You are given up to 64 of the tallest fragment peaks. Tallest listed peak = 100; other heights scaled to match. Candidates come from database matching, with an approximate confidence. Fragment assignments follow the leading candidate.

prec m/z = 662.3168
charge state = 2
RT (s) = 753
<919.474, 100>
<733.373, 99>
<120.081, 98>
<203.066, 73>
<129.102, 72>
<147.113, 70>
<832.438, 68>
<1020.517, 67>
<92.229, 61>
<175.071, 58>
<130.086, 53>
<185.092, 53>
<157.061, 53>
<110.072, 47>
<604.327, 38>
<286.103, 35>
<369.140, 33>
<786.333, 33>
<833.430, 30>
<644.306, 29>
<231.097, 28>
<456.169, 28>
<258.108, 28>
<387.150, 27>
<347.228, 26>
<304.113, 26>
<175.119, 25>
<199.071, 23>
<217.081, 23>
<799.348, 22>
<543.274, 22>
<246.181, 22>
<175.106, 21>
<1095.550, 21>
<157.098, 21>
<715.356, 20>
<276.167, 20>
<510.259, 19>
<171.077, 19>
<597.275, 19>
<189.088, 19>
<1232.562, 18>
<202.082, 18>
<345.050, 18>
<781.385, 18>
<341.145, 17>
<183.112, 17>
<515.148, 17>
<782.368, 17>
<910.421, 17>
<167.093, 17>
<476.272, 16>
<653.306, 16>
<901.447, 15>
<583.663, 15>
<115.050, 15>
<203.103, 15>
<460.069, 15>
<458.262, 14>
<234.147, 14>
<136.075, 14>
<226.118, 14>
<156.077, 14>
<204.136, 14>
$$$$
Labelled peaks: 129.102 y1-H2O+ | 130.086 y1-NH3+ | 147.113 y1+ | 171.077 internal TS-H2O | 175.071 a2+ | 175.106 internal TT-CO | 185.092 internal TT-H2O | 189.088 internal TS | 199.071 internal DT-H2O | 203.066 b2+ | 203.103 internal TT | 217.081 internal DT | 231.097 internal ET | 246.181 y2+ | 258.108 internal EQ | 286.103 b3-H2O+ | 304.113 b3+ | 347.228 y3+ | 387.150 b4-H2O+ | 458.262 y4-H2O+ | 476.272 y4+ | 604.327 y5+ | 653.306 precursor-H2O++ | 715.356 y6-H2O+ | 733.373 y6+ | 832.438 y7+ | 919.474 y8+ | 1020.517 y9+
Likeliest peptide: SDTTSVEQETVK
Reliability: 99%
Modified residues: none
Precursor error: -0.8 ppm
Explained intensity: 56%
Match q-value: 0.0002
Precursor neutral mass: 1322.619 Da

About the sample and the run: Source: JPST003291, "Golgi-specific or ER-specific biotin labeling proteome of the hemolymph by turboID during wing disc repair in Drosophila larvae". organism=Drosophila melanogaster. Conditions of this sample: material: larval hemolymph; genotype: fat body Mgat2-V5-TurboID (Golgi-targeted); treatment: wing disc ablation. Digestion protease: trypsin. The instrument in this experiment was Q Exactive; ions were fragmented by HCD.